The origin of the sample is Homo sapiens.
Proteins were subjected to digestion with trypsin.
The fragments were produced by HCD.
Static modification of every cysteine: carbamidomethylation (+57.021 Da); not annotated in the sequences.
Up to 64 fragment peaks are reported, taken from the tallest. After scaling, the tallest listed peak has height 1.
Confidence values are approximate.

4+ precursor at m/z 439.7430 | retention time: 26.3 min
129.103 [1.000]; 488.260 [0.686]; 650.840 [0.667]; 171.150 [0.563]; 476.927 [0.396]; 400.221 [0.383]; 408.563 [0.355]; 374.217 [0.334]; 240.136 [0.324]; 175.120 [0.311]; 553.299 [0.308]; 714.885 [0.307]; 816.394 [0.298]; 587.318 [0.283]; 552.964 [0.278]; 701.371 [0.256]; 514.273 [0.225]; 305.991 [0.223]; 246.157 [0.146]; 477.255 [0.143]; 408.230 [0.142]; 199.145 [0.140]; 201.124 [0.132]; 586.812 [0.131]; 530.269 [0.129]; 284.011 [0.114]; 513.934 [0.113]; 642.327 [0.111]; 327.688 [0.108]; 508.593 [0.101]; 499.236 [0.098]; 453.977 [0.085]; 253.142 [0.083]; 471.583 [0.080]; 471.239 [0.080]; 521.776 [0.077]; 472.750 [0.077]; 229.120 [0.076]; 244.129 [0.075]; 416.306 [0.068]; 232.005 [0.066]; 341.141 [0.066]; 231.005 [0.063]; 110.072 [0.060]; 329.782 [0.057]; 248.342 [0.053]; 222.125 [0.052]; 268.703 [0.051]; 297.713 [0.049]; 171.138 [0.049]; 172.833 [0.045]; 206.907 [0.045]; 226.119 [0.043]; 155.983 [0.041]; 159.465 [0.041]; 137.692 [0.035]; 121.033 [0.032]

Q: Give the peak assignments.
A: y1 +R 175.120, y2 +A 246.157, y3 +Q 374.217, y4 +N 488.260, y6 +NV 701.371, y7 +D 816.394, y8^2+ +K 472.750, y9^2+ +D 530.269, y10^2+ +I 586.812, y12^2+ +GA 650.840, y13^2+ +K 714.885, y13^3+ 476.927, y15^3+ +VE 552.964, b2 +VV 199.145, y4-NH3 471.239, y12-NH3^2+ 642.327, a2 171.150, int(VE-CO) 201.124, int(VE) 229.120, int(DK) 244.129, y15^3+ iso1 553.299

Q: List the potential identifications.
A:
- VVEKGAIDKDNVNQAR: 99%

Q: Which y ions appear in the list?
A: y1, y2, y3, y4, y6, y7, y8, y9, y10, y12, y13 and y15.